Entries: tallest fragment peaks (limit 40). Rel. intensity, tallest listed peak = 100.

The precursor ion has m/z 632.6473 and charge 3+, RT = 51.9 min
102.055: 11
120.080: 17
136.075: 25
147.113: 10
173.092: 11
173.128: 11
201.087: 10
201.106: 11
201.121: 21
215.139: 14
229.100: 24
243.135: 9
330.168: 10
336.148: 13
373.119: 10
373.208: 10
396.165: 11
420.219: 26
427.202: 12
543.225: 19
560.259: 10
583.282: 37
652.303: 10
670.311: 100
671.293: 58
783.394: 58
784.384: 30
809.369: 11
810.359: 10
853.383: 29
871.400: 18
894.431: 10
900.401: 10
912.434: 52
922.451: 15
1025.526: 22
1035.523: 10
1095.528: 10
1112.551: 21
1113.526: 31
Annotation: 420.219 = y4, 583.282 = y5 +Y, 670.311 = y6 +S, 783.394 = y7 +I, 912.434 = y8 +E, 1025.526 = y9 +L, 1112.551 = y10 +S, 396.165 = b4, 543.225 = b5 +F, 671.293 = b6 +Q, 336.148 = b6++, 784.384 = b7 +I, 871.400 = b8 +S, 1113.526 = b10 +LE, 652.303 = y6-H2O, 894.431 = y8-H2O, 853.383 = b8-H2O, 427.202 = b8-H2O++, 1095.528 = b10-H2O, 809.369 = b15-NH3++, 173.128 = int IS-CO, 201.121 = int IS, 215.139 = int LE-CO, 243.135 = int LE, 102.055 = immonium E, 120.080 = immonium F, 136.075 = immonium Y
Best candidate: GHNSFQISLEISYTGSR
Reliability: almost certain, 99%
Other candidates: none found
Monoisotopic mass: 1894.9173 Da | Precursor mass error: +1.4 ppm | Matched intensity: 82% | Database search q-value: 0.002 | Order taken from the database: G1-S4, T14-R17

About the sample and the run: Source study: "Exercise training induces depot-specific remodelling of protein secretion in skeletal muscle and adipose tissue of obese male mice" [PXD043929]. The analysed material came from Mus musculus. Whole EDL and soleus muscles or 20-30 mg adipose explants incubated 4 h in carbogenated serum-free EX-CELL 325 PF CHO medium; medium centrifuged 300 x g and supernatant analysed by LC-MS/MS on LTQ Orbitrap Elite or Q Exactive HF. Cleaved with trypsin.